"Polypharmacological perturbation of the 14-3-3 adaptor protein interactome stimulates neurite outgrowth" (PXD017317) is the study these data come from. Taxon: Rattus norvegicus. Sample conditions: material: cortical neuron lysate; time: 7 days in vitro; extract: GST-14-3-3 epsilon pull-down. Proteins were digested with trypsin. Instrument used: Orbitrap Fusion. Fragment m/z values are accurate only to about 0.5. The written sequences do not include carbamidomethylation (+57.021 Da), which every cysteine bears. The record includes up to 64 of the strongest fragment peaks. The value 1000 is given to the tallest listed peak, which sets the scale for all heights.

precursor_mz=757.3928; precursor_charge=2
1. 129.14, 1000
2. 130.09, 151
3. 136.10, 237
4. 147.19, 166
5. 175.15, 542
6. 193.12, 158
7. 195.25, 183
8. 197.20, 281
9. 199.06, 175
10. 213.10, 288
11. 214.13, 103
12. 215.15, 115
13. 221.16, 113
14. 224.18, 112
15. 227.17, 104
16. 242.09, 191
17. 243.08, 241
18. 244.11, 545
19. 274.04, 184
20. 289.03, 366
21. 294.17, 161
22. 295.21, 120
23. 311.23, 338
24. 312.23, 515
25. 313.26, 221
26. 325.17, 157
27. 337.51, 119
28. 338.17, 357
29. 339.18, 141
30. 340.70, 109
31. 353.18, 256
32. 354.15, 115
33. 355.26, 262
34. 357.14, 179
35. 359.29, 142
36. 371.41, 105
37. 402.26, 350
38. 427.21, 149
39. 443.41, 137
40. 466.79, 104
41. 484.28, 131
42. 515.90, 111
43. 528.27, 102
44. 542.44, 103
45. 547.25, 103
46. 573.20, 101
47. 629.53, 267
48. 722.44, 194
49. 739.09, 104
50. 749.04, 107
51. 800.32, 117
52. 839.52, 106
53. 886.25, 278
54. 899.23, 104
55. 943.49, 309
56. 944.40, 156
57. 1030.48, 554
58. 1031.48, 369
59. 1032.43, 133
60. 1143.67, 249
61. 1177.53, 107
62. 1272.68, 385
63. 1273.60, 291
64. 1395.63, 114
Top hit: KIEISGPSNFEHR
Confidence in the match: firm
Chemical formula: C66H104N20O21; Backbone bonds with an ion: 6 of 12; Precursor neutral mass: 1512.771 Da
Interpreted peaks: 1030.48 y9, 175.15 y1, 312.23 y2, 1272.68 y11, 1031.48 y9 iso1, 943.49 y8, 1273.60 y11 iso1, 353.18 b3-H2O, 1143.67 y10, 242.09 b2, 294.17 y2-H2O, 944.40 y8 iso1, 484.28 b4, 224.18 b2-H2O, 515.90 y9 2+, 371.41 b3